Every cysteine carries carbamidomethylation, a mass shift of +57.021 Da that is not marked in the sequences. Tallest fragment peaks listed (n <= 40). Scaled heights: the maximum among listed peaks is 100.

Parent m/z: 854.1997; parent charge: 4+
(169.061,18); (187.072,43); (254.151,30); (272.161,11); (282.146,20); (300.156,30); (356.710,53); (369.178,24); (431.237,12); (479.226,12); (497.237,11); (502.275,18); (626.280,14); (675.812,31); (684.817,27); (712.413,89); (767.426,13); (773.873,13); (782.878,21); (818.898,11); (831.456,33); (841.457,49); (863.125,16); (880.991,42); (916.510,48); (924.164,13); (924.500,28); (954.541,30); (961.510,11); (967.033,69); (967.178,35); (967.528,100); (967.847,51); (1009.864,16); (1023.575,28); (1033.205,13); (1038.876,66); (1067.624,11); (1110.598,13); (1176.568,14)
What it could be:
1. [+43.0058]-EGISQEALHTQMLTAVQEISHLIEPLANAAR [probable, 90%]
Calculated monoisotopic mass: 3412.7409 Da | Mass error: +8.4 ppm | Residues the ladder does not order: E1-M12, E18-H21, P25-L26, A29-R31
Ions assigned:
* 254.151 = internal TAV-H2O
* 272.161 = internal TAV
* 356.710 = y7++
* 431.237 = y4+
* 502.275 = y5+
* 675.812 = b12-H2O++
* 684.817 = b12++
* 712.413 = y7+
* 767.426 = y14++
* 782.878 = b14-H2O++
* 831.456 = y15++
* 841.457 = y8+
* 880.991 = y16++
* 916.510 = y17++
* 954.541 = y9+
* 967.033 = y18++
* 967.528 = y18++ M+1
* 1023.575 = y19++
* 1033.205 = b28+++
* 1067.624 = y10+

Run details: The sample comes from Homo sapiens. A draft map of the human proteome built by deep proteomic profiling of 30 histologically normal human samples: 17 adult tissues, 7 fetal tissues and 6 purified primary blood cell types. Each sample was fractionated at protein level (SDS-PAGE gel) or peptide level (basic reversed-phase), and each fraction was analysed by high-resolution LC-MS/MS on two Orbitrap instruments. The sample: clinical group: histologically normal; time: adult; material: platelets; extract: SDS-PAGE gel protein fractionation; method: gel fractionation, LTQ Orbitrap Velos; fraction: 36. Digested with trypsin. Acquired with HCD fragmentation.